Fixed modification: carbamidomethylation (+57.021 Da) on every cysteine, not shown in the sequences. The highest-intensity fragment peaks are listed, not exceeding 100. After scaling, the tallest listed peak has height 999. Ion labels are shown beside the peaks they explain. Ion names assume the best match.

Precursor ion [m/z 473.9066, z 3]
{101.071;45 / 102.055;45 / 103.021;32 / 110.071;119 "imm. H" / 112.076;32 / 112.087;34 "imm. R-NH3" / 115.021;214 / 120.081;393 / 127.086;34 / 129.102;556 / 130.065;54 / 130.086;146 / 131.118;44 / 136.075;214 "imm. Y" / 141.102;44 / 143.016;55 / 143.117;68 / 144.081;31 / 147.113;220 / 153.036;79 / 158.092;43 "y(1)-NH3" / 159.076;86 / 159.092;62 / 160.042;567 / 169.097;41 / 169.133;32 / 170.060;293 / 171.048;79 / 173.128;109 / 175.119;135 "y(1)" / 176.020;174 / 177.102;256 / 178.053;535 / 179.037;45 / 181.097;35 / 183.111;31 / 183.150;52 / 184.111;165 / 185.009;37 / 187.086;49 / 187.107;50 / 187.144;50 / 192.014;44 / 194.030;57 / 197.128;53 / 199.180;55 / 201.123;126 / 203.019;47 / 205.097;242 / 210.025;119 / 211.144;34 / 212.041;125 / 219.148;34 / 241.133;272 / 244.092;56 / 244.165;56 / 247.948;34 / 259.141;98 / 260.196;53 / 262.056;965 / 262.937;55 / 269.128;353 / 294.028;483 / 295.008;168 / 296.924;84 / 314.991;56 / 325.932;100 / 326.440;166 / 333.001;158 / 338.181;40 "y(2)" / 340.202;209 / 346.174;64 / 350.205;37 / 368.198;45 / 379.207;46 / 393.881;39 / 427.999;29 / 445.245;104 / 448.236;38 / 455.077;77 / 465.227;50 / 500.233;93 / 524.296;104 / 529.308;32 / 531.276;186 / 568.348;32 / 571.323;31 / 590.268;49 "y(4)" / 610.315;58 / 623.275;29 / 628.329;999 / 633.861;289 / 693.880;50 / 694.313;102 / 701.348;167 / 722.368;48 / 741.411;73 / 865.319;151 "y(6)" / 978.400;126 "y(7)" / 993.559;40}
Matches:
1. KISLLCDDHYR (0.90)
Calculated monoisotopic mass: 1418.6976 Da
Mass error: +0.2 ppm
Share of listed intensity explained: 7%
Bond coverage: 5 of 10
Protein: Lymphokine-activated killer T-cell-originated protein kinase (Pbk, Q9JJ78)
Protein positions: 64-74
Measured neutral mass: 1418.698 Da

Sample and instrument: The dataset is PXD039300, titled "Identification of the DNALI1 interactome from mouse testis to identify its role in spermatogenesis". The sample was obtained from Mus musculus. Sample conditions: material: testis; genotype: wild type; treatment: anti-DNALI1 immunoprecipitation; extract: anti-DNALI1 immunoprecipitate; method: Orbitrap Fusion HCD DDA. Proteins were proteolysed with trypsin. Peaks come from MaxQuant's processed lists, in which most multiply charged fragments are given as 1+.